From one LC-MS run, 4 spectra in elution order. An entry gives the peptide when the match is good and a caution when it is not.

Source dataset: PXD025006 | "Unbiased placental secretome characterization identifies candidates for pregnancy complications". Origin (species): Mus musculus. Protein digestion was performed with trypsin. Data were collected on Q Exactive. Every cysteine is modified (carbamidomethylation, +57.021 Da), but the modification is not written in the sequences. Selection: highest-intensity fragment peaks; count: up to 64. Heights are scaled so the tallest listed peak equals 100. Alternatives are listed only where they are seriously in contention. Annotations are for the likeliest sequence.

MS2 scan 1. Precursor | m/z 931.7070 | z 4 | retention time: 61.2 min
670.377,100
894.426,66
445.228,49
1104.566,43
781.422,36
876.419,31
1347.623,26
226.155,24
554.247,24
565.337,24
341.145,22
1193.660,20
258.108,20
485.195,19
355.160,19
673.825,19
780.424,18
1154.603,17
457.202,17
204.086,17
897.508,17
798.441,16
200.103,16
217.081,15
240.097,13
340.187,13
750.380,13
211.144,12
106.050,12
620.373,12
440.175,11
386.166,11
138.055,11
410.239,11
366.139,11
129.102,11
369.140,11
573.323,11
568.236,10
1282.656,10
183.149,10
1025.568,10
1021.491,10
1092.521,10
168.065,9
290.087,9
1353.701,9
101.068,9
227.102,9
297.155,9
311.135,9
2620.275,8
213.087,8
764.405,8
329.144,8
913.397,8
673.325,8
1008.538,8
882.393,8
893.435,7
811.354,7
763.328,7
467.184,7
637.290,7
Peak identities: y1 +S 106.050, y4 +PLE 445.228, y5 +K 573.323, y6 +P 670.377, y7 +Q 798.441, y8 +V 897.508, y9 +Q 1025.568, y10 +E 1154.603, y11 +Q 1282.656, y12 +A 1353.701, y23 2620.275, b5 485.195, b9 894.426, b11 +PL 1104.566, y2-H2O 217.081, y7-H2O 780.424, y7-NH3 781.422, y9-NH3 1008.538, b5-H2O 467.184, b8-H2O 763.328, b9-H2O 876.419, a5 457.202, int. LP-CO 183.149, int. QA 200.103, int. LP 211.144, int. PD 213.087, int. PK 226.155, int. PE 227.102, int. EQ-H2O 240.097, int. EQ 258.108, int. PQA 297.155, int. EQA-H2O 311.135, int. EQA 329.144, int. LPE 340.187, int. PDQ 341.145, int. PEQ 355.160, int. QEQ 386.166, int. PQAL 410.239, int. PKPLE 565.337, int. PQALPL 620.373, int. PDQPQA 637.290
Peptide: GSPDQPQALPLPEQAQEQAQEQAQEQVQPKPLES
Est. probability: 90%
Mods: none; Molecular formula: C158H251N45O59; Bond coverage: 13 of 33; Order taken from the database: G1-Q5, P6-L9, P10-L11, P12-Q22, P31-E33

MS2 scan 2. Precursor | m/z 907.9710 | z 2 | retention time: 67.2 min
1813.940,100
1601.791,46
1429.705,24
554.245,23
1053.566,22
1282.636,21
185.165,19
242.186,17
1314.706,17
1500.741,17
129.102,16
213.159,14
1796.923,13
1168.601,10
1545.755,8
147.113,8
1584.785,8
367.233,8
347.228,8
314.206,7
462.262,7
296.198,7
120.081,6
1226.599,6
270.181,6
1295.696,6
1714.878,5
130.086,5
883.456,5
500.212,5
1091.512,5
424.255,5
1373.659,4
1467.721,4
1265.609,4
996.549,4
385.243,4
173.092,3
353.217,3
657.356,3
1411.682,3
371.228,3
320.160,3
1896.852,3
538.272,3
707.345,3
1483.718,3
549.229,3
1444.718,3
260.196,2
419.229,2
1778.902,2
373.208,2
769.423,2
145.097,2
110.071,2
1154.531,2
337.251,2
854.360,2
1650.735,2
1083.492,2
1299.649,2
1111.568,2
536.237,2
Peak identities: y1 +K 147.113, y2 +L 260.196, y3 +S 347.228, b2 +VI 213.159, b3 +T 314.206, b4 +A 385.243, y1-H2O 129.102, y1-NH3 130.086, y2-H2O 242.186, y11-H2O 1265.609, y13-H2O 1483.718, b3-H2O 296.198, b4-H2O 367.233, a2 185.165, int. TAF 320.160, imm(H) 110.071, imm(F) 120.081
Peptide: VITAFNDDLNHLDSLK
Est. probability: 90%
Mods: none; Molecular formula: C80H127N21O27; Bond coverage: 6 of 15; Order taken from the database: V1-I2, F5-D13

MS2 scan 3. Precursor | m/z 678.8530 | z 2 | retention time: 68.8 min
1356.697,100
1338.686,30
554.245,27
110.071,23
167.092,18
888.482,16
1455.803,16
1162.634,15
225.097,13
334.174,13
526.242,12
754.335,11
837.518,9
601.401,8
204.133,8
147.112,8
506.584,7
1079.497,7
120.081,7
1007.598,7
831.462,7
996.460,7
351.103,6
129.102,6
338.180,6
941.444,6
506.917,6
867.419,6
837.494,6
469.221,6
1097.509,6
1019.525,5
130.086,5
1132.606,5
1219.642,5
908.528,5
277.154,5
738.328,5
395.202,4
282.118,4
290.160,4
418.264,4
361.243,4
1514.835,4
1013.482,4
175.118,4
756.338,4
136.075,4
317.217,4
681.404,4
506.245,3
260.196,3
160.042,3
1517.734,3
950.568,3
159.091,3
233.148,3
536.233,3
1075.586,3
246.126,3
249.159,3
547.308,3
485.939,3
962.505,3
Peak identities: y1 +K 147.112, y2 +I 260.196, y3 +T 361.243, b4 536.233, b6 +AF 754.335, b7 +I 867.419, b8 +E 996.460, b9 +T 1097.509, y1-H2O 129.102, y1-NH3 130.086, b9-H2O 1079.497, prec 1356.697, imm(F) 120.081, imm(Y) 136.075
Peptide: KEYDAFIETIK
Est. probability: 80%
Runners-up: anything else, probability 20%

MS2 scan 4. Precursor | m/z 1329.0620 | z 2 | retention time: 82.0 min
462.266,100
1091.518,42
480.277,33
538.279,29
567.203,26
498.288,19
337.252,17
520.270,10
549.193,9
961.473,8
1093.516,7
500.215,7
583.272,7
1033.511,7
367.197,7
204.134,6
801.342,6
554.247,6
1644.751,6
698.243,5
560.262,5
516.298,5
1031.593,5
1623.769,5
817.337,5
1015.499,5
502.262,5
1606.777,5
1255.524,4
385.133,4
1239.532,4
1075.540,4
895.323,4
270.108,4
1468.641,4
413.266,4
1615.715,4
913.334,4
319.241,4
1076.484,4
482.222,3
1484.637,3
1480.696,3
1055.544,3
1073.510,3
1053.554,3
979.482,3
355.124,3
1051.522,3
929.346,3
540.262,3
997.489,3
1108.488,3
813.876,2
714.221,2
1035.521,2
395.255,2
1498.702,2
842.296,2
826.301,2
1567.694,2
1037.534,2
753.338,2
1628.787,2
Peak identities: y2 +GK 204.134, y3 +Y 367.197, y4 +D 482.222, y5 +T 583.272, y7 +SM[Oxidation] 817.337, y10 +YFQ 1255.524, y12 +TQ 1484.637, b4 355.124, b6 +PD 567.203, b7 +M 698.243, b8 +Q 826.301, b9 +S 913.334, y7-CH4SO 753.338, y13-CH4SO 1567.694, b6-H2O 549.193, b9-H2O 895.323, a3 270.108
Peptide: [Gln->pyro-Glu]-QADGPDMQSLFTQYFQSM[Oxidation]TDYGK
Est. probability: 98%
Mods: cyclisation to pyroglutamate on the N-terminus and oxidation on M18; Molecular formula: C116H165N27O41S2; Bond coverage: 12 of 22; Order taken from the database: Q1-G4, P5-D6, L10-F11, T12-Q13, Y14-Q16, S17-M18, G22-K23